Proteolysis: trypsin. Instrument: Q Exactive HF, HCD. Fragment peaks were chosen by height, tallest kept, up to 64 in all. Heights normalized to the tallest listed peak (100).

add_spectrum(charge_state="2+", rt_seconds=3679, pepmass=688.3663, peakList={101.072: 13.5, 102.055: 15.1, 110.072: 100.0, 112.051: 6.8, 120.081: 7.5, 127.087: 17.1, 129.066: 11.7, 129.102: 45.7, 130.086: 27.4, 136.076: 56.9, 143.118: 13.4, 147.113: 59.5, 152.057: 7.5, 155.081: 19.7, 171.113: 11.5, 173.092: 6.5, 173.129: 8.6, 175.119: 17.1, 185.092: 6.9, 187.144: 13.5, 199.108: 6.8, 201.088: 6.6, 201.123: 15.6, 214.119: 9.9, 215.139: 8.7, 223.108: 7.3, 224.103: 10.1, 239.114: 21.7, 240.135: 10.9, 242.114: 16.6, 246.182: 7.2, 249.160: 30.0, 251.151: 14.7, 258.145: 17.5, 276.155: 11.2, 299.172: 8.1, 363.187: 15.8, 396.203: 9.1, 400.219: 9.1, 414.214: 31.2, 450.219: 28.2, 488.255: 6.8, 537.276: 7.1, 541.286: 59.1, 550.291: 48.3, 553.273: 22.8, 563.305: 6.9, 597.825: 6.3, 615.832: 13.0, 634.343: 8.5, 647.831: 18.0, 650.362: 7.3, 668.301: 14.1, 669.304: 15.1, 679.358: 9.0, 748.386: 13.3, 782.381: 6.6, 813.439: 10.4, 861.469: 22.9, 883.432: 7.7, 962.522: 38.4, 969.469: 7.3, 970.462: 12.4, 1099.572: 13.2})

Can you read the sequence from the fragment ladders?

The neutral mass calculated from the precursor m/z 688.3663 and charge 2+ is 1374.718 Da.

With water plus a proton (19.018) as the starting point, the y ladder from the C-terminus reads:
y1 147.113: +128.095 = K
y2 276.155: +129.042 = E
y3 363.187: +87.032 = S
y4 450.219: +87.032 = S
y5 563.305: +113.086 = L/I
y6 634.343: +71.038 = A
y7 748.386: +114.043 = N
y8 861.469: +113.083 = L/I
y9 962.522: +101.053 = T
y10 1099.572: +137.050 = H
The gap from the last y ion to the whole peptide (MH+) is 276.15, which corresponds to possibly L/I + Y (order not shown)

Partial sequence: (276.15 Da)HTLNALSSEK. L = Leu or Ile.

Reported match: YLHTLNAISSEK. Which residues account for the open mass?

276.15: YL, 276.147 by calculation
Peptide mass: 1374.714 Da (calculated).

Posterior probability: 99%
Marked peaks: E immonium 102.06; H immonium 110.07; y(1)-H2O+ 129.10; y(1)-NH3+ 130.09; Y immonium 136.08; y(1)+ 147.11; internal IS-CO 173.13; internal TL-CO 187.14; internal IS 201.12; internal TL 215.14; internal HT 239.11; a(2)+ 249.16; internal LH 251.15; y(2)-H2O+ 258.15; y(2)+ 276.16; internal LNA 299.17; y(3)+ 363.19; b(3)-H2O+ 396.20; internal TLNA 400.22; b(3)+ 414.21; y(4)+ 450.22; y(10)-H2O++ 541.29; y(10)++ 550.29; y(5)+ 563.31; y(11)-H2O++ 597.83; y(6)+ 634.34; parent-H2O++ 679.36; y(7)+ 748.39; y(8)+ 861.47; y(9)+ 962.52; y(10)+ 1099.57